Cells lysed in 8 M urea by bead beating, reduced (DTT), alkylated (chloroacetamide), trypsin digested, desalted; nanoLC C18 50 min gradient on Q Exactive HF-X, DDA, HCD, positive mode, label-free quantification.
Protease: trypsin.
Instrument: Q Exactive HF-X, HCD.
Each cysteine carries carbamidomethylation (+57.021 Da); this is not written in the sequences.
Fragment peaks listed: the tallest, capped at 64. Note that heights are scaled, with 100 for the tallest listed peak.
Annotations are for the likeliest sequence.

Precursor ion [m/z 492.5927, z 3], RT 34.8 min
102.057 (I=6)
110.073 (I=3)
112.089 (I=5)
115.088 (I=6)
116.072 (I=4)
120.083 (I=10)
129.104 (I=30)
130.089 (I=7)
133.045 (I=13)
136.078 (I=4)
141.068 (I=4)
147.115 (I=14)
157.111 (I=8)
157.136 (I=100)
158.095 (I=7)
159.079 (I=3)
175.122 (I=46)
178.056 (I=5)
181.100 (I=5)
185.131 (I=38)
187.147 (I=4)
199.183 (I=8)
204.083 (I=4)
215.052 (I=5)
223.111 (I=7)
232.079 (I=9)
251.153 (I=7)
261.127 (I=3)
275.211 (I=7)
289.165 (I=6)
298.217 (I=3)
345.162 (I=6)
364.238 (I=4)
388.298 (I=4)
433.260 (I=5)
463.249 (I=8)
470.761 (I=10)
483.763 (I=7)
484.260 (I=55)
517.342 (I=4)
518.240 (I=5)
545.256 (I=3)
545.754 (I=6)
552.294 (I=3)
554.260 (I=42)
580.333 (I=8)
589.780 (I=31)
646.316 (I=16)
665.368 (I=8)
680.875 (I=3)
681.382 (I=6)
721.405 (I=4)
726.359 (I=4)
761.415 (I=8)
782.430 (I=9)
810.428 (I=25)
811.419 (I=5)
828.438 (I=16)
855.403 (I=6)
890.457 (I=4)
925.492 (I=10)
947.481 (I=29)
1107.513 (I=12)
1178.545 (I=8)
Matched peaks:
147.12  y1 +K
275.21  y2 +K
388.30  y3 +L
517.34  y4 +E
761.42  y6 +DE
890.46  y7 +E
947.48  y8 +G
1107.51  y9 +C
554.26  y9 2+
1178.55  y10 +A
589.78  y10 2+
185.13  b2 +AI
298.22  b3 +I
129.10  y1-H2O
130.09  y1-NH3
545.26  y9-H2O 2+
157.14  a2
204.08  internal-AC-CO
232.08  internal-AC
345.16  internal-IAC
102.06  Imm-E
133.05  Imm-C(cam)
Best candidate: AIIACGEDEELKK, almost certain
PTMs: only the fixed ones; Theoretical neutral mass: 1474.7337 Da; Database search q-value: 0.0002; Protein's organism: Carnobacterium maltaromaticum; Measured neutral mass: 1474.756 Da; Stretches of unproven order: A1-I2, D8-E9
Likely interfering peptide: RYIFTER (2+), giving y1 175.12, b3 433.26, b4 580.33, y5 665.37, b5 681.38, b6 810.43, y6 828.44